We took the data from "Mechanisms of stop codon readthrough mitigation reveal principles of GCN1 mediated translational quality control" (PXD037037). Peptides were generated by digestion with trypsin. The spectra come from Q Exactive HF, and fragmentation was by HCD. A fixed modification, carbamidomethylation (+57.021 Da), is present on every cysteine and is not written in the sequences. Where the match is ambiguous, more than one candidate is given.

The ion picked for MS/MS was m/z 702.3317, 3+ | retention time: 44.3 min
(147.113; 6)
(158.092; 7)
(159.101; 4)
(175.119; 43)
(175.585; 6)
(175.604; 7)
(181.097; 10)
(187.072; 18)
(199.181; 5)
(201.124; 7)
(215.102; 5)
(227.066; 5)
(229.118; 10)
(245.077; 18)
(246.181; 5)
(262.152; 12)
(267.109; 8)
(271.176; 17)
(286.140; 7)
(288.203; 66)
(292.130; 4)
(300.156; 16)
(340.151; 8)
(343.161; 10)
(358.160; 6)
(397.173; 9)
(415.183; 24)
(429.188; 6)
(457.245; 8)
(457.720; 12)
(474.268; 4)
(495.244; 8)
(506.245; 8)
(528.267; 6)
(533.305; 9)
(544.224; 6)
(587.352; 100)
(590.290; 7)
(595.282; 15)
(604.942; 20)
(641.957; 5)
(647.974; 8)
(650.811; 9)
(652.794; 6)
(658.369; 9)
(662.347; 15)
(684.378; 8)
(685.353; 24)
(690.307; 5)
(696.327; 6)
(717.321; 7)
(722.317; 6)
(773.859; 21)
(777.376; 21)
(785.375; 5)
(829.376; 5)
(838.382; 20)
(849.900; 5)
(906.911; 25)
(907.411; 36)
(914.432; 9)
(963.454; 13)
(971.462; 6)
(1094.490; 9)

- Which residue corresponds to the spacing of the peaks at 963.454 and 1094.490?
  Subtraction gives 131.036, which matches the residue mass of methionine (M) (131.040).

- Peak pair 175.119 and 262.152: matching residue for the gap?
  The match is serine (S): gap 87.033, residue mass 87.032.

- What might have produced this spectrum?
  YKDEVRGDMPHDEGTLSR
Confidence: very strong, 99%
Could also be: none

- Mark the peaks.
  175.119 is y1; 262.152 is y2; 533.305 is y5; 662.347 is y6; 777.376 is y7; 914.432 is y8; 457.720 is y8^2; 506.245 is y9^2; 785.375 is y14^2; 849.900 is y15^2; 907.411 is y16^2; 971.462 is y17^2; 647.974 is y17^3; 963.454 is b8; 1094.490 is b9; 722.317 is b12^2; 158.092 is y1-17; 696.327 is precursor-18^3